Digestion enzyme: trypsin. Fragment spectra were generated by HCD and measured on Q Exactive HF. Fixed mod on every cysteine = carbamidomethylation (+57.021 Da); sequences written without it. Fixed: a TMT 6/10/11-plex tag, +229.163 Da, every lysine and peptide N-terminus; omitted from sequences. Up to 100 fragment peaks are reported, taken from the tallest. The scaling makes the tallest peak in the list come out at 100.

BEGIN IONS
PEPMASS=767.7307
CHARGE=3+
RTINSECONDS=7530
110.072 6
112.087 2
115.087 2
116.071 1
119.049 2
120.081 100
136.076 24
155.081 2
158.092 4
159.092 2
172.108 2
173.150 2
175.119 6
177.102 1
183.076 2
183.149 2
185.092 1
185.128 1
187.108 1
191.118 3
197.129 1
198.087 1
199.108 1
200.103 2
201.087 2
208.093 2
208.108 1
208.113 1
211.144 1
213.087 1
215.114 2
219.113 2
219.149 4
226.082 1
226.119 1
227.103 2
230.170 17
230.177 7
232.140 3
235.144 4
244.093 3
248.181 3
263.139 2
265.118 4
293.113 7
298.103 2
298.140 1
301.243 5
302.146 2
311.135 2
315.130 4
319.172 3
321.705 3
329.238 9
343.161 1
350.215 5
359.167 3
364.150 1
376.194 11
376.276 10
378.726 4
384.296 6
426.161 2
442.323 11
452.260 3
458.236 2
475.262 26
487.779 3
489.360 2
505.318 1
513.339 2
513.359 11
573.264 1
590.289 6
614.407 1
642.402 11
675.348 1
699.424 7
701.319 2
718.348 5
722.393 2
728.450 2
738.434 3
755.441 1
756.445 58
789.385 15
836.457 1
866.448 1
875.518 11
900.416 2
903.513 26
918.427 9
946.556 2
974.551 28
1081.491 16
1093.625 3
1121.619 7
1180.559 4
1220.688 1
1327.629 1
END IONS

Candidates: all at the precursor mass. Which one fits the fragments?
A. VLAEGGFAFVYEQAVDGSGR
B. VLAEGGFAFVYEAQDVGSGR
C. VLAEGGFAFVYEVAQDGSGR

B, that is, VLAEGGFAFVYEAQDVGSGR. Count of matched b and y ions: 20 for A, 22 for B and 19 for C.

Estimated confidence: confident
What each peak is: imm R-NH3 112.087, imm F 120.081, imm Y 136.076, y1-NH3 158.092, int(AQ-CO) 172.108, y1 175.119, int(AE-H2O) 183.076, int(LA) 185.128, int(FA-CO) 191.118, int(AQ) 200.103, int(AE) 201.087, y2-NH3 215.114, int(FA) 219.113, intact tag 230.170, y2 232.140, int(VY-CO) 235.144, int(QD) 244.093, int(VY) 263.139, int(YE-CO) 265.118, int(YE) 293.113, a1 301.243, y3-NH3 302.146, int(AQD) 315.130, y3 319.172, b1 329.238, int(QDV) 343.161, y4-NH3 359.167, int(YEA) 364.150, y4 376.194, b2 442.323, y5-NH3 458.236, y5 475.262, b3 513.359, y6-NH3 573.264, y6 590.289, a4 614.407, b4 642.402, b5 699.424, y7-NH3 701.319, y7 718.348, a6 728.450, b6-H2O 738.434, b6 756.445, y8 789.385, a7 875.518, y9-H2O 900.416, b7 903.513, y9 918.427, a8 946.556, b8 974.551, y10 1081.491, a9 1093.625, b9 1121.619, y11 1180.559, b10 1220.688, y12 1327.629